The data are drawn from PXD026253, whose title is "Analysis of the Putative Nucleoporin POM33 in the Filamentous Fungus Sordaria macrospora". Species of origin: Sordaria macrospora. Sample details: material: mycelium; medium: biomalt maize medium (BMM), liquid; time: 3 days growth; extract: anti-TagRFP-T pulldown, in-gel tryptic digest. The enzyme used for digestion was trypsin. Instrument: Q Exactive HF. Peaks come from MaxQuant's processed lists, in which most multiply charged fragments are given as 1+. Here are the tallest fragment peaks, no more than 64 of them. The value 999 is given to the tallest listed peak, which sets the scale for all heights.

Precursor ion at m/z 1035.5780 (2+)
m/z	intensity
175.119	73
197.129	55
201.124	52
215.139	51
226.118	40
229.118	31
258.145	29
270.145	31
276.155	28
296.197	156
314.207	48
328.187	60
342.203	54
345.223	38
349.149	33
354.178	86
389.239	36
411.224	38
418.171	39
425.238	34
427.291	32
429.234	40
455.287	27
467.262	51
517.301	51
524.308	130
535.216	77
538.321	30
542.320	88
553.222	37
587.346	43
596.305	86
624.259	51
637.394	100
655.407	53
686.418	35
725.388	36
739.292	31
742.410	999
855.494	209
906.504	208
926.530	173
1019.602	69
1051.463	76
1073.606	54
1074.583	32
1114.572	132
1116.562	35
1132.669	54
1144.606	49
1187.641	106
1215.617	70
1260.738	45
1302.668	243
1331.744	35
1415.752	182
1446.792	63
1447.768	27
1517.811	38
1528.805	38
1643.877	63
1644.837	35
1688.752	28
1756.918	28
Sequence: LTVLDLLDNFALPQQLEK [confident]
Modifications: none; Molecular formula: C95H156N22O29; Mass error: +0.3 ppm; Bond coverage: 14 of 17; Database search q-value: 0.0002; Taxon: Sordaria macrospora; Stretches of unproven order: L1-T2, P13-Q14, E17-K18
Ions assigned: 742.410 [y6] | 1302.668 [y11] | 855.494 [y7] | 1415.752 [y12] | 926.530 [y8] | 296.197 [b3-H2O] | 524.308 [b5-H2O] | 1187.641 [y10] | 637.394 [b6-H2O] | 542.320 [b5] | 354.178 [internal PQQ] | 596.305 [internal PQQLE] | 1643.877 [y14] | 328.187 [internal VLD] | 197.129 [b2-H2O] | 342.203 [internal LDL] | 1073.606 [y9] | 655.407 [b6] | 201.124 [internal TV] | 517.301 [y4] | 215.139 [b2] | 467.262 [internal LPQQ] | 314.207 [b3] | 429.234 [internal TVLD] | 226.118 [internal PQ] | 725.388 [y6-NH3] | 389.239 [y3] | 427.291 [b4] | 229.118 [internal LD] | 258.145 [y2-H2O] | 276.155 [y2] | 455.287 [internal LDLL]